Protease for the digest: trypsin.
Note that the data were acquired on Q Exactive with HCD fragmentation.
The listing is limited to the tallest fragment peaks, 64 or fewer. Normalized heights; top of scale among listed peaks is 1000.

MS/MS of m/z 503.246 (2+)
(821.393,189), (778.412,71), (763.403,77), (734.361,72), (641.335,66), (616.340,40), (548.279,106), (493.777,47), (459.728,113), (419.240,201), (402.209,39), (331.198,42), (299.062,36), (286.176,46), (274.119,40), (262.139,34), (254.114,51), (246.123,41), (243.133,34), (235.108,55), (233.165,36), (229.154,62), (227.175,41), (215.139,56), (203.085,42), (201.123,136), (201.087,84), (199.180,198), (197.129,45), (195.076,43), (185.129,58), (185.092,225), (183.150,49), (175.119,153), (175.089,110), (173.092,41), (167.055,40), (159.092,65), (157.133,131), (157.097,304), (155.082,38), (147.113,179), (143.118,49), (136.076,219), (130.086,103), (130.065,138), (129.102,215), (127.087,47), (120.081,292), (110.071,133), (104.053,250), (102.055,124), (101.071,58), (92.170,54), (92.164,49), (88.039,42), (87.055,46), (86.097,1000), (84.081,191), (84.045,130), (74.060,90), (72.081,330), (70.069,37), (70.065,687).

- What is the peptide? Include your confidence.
  SPSWEPFR
Probability correct: 99%

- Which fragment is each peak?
  70.07 P immonium | 84.05 E-H2O immonium | 102.06 E immonium | 120.08 F immonium | 157.10 a2 | 159.09 W immonium | 175.12 y1 | 185.09 b2 | 254.11 b3-H2O | 402.21 y3-NH3 | 419.24 y3 | 459.73 y7++ | 548.28 y4 | 734.36 y5 | 821.39 y6

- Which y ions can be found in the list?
  y1, y3, y4, y5, y6 and y7.

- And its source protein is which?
  Heat shock protein beta-1 (Hspb1, P14602), residues 13 to 20.